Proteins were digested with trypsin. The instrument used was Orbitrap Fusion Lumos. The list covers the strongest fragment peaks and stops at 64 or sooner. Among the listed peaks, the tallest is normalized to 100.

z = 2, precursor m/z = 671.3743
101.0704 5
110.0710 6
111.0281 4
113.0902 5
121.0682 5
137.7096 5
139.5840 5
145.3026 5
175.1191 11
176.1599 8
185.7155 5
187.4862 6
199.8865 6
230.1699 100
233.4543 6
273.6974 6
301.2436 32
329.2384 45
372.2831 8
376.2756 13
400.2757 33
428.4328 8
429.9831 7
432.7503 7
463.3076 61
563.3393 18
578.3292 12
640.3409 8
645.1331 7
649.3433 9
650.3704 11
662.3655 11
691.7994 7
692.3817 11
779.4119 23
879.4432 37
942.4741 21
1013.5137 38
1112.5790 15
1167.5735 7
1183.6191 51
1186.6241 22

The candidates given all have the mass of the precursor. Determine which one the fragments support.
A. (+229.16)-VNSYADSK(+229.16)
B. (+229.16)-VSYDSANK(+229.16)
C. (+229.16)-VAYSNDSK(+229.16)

(+229.16)-VAYSNDSK(+229.16), choice C.

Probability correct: 99%
Marked peaks: whole tag (230.17) | y2 (463.31) | b1 (329.24) | y7 (1013.51) | b6 (879.44) | b2 (400.28) | a1 (301.24) | y5 (779.41) | y6 (942.47) | b3 (563.34) | y1 (376.28) | y3 (578.33) | b4 (650.37) | precursor-H2O++ (662.37) | y4 (692.38) | a2 (372.28)